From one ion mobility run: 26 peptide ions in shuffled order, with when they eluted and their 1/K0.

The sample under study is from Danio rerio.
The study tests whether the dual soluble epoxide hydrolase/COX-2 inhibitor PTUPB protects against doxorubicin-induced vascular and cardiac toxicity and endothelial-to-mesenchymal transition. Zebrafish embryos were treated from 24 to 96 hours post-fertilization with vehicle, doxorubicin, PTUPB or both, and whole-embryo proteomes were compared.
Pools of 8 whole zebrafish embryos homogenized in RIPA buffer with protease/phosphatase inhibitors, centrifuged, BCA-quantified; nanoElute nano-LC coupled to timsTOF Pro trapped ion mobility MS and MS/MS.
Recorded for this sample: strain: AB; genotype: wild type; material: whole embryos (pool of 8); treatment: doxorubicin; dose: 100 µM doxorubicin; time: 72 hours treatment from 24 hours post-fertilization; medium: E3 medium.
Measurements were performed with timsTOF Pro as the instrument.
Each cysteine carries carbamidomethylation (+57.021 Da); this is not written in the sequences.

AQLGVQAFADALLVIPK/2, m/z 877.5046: 68.5 min, 1/K0 1.218
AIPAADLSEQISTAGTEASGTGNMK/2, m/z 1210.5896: 61.0 min, 1/K0 1.215
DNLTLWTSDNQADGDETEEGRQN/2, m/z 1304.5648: 58.5 min, 1/K0 1.220
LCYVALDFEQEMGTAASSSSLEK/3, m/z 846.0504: 67.2 min, 1/K0 1.035
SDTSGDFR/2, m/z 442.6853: 18.5 min, 1/K0 0.737
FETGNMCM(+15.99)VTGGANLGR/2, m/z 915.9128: 58.6 min, 1/K0 1.055
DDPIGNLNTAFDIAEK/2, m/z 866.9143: 66.9 min, 1/K0 1.055
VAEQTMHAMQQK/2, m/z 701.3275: 21.9 min, 1/K0 0.980
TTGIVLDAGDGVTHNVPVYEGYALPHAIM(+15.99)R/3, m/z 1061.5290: 69.0 min, 1/K0 1.130
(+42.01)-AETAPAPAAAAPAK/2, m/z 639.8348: 31.3 min, 1/K0 0.966
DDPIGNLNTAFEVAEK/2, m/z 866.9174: 66.8 min, 1/K0 1.051
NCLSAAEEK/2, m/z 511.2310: 20.7 min, 1/K0 0.808
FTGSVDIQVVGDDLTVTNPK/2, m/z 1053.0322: 66.9 min, 1/K0 1.149
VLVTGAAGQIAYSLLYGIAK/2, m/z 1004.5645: 68.5 min, 1/K0 1.313
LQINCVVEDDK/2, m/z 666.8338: 59.4 min, 1/K0 0.932
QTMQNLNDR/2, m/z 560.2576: 21.9 min, 1/K0 0.847
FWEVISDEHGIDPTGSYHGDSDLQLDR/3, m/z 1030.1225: 68.9 min, 1/K0 1.036
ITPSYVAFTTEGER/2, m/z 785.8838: 66.9 min, 1/K0 1.006
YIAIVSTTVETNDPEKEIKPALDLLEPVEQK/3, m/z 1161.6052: 69.4 min, 1/K0 1.195
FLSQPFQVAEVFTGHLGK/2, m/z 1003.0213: 69.7 min, 1/K0 1.190
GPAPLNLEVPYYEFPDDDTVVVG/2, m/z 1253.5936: 66.5 min, 1/K0 1.257
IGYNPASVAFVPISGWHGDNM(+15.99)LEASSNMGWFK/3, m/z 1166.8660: 68.6 min, 1/K0 1.096
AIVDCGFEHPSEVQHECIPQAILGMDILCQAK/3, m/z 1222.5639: 69.7 min, 1/K0 1.133
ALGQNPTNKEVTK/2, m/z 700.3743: 20.7 min, 1/K0 0.956
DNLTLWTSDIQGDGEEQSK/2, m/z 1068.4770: 65.1 min, 1/K0 1.167
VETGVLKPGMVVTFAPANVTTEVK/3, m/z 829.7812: 67.9 min, 1/K0 0.947